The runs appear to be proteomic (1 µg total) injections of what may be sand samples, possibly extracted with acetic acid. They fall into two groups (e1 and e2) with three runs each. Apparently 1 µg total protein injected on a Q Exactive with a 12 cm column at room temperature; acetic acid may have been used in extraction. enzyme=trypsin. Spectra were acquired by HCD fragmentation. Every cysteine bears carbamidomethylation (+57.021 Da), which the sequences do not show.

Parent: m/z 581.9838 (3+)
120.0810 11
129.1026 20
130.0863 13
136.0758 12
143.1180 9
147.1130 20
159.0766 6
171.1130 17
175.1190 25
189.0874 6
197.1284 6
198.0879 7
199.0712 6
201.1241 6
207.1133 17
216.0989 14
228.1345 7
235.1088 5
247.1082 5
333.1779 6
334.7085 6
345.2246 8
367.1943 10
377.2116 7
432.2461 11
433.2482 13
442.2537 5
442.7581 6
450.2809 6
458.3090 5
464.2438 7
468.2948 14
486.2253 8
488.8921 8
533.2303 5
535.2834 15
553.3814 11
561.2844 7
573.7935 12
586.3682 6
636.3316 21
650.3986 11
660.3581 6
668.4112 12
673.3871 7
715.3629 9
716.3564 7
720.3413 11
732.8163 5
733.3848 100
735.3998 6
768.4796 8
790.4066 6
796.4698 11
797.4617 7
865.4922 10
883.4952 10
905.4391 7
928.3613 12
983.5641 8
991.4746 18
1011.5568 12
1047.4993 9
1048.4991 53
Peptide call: RPLTISQSQPTASTTR [near certain]
Molecular formula: C72H126N24O26
Precursor mass error: +1.2 ppm
Matched intensity: 47%
Precursor neutral mass: 1742.930 Da
Fragment assignments: {"int(AS)": 159.0766, "y1": 175.1190, "int(ST)": 189.0874, "int(SQ-H2O)": 198.0879, "int(IS)": 201.1241, "int(SQ)": 216.0989, "b6^2+": 334.7085, "y7^2+": 367.1943, "y3": 377.2116, "b8-H2O^2+": 433.2482, "b8^2+": 442.2537, "b8^2+ 13C": 442.7581, "b4-H2O": 450.2809, "y4": 464.2438, "b4": 468.2948, "y5": 535.2834, "y6": 636.3316, "b6-H2O": 650.3986, "b6": 668.4112, "y7-NH3": 716.3564, "y7": 733.3848, "b7": 796.4698, "b8-H2O": 865.4922, "b8": 883.4952, "a9": 983.5641, "b9": 1011.5568}
Probably mixed in: IGGGSEVEVGEK, charge 2, m/z 580.79; its peaks: y1 147.1130, b2 171.1130, b3 228.1345, y3 333.1779, y4 432.2461, y5 561.2844, y6 660.3581, y11 1047.4993